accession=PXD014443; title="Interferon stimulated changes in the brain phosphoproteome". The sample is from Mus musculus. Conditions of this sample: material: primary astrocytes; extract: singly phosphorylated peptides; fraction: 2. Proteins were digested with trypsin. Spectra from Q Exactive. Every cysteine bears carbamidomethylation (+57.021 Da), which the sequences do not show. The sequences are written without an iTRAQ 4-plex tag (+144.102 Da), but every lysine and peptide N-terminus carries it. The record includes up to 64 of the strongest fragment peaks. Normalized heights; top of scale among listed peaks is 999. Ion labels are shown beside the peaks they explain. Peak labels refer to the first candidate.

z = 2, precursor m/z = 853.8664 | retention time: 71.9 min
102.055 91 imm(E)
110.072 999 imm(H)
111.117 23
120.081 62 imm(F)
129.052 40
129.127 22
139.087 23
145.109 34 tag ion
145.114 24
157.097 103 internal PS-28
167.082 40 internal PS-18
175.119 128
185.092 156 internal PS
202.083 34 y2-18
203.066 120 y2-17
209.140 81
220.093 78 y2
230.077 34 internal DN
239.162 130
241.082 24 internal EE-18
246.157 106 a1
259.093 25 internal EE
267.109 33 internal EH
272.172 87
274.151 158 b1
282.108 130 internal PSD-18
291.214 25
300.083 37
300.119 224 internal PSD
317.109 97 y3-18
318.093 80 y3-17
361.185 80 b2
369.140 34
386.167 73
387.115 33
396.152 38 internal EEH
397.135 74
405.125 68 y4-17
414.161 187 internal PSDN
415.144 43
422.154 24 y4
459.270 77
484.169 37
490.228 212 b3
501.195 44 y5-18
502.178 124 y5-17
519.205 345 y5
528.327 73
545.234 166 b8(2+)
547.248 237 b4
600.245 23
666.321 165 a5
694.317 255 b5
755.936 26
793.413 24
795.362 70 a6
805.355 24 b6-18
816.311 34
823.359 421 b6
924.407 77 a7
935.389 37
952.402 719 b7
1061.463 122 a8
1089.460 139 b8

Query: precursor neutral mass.
Neutral mass = 2 × (m/z − 1.00728) = 1705.718 Da.

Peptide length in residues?
It contains 14 residues.

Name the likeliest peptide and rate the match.
ESEGFEEHVPSDNS
Assignment confidence: high, 99%
Not ruled out: none